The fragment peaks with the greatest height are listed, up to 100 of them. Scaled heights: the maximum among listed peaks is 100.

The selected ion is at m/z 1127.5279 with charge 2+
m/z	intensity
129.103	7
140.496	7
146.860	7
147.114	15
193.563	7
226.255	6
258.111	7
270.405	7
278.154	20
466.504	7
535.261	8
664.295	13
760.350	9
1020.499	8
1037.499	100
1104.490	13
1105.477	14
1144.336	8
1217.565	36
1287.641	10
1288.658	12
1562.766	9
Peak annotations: y_1-H2O at 129.103; y_1 at 147.114; int(EQ) at 258.111; y_2 at 278.154; y_4 at 535.261; y_5 at 664.295; y_6-NH3 at 760.350; y_8 at 1037.499; b_9 at 1104.490; b_10 at 1217.565; y_10 at 1287.641; y_12 at 1562.766
Assignment: EVDANYFQHIPYLEQEMK (strong, 90%)
Theoretical neutral mass: 2253.0412 Da; Mass error: +0.0 ppm; Bond coverage: 8 of 17; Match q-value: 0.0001; Protein: Methionine-binding lipoprotein MetQ (metQ, O32167); Species: Bacillus subtilis; Order taken from the database: E1-Y6, F7-Q8, P11-L13, Q15-E16

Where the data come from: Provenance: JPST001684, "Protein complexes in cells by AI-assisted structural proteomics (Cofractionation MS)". Material from Bacillus subtilis subsp. subtilis str. 168 was analysed. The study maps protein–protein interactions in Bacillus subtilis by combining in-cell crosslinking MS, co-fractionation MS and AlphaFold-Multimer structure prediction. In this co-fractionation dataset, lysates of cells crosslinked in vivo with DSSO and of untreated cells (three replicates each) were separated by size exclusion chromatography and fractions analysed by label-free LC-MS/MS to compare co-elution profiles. Sample details: strain: 168. The protease here was trypsin. MS/MS acquired on Q Exactive.